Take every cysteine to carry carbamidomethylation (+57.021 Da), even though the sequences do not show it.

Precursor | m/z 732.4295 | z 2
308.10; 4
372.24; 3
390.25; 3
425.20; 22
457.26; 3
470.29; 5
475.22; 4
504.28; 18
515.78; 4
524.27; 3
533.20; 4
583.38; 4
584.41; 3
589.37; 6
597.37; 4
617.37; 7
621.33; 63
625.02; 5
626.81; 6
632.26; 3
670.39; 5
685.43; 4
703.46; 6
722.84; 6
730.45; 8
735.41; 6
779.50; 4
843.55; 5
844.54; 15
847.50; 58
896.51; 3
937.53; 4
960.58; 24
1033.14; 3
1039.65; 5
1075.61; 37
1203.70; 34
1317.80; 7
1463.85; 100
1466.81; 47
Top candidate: FLKN[+0.9840]IILPVYDK (confidence 0.99)
Mods: deamidation on N4
Chemical formula: C72H114N14O18
Precursor mass error: +0.6 ppm
Cleavages seen: 8 of 11
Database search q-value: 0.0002
Stretches of unproven order: F1-L2, Y10-K12
Matched peaks:
1463.85	precursor
621.33	y5
847.50	y7
1075.61	y9
1203.70	y10
960.58	y8
425.20	y3
504.28	b4
730.45	b6
617.37	b5
1039.65	b9
524.27	y4

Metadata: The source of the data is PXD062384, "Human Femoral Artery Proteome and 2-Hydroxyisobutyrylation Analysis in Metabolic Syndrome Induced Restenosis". Source organism: Homo sapiens. Protease for the digest: trypsin. Source instrument: timsTOF Pro. Charge deconvolution was applied to those fragments whose charge was readable.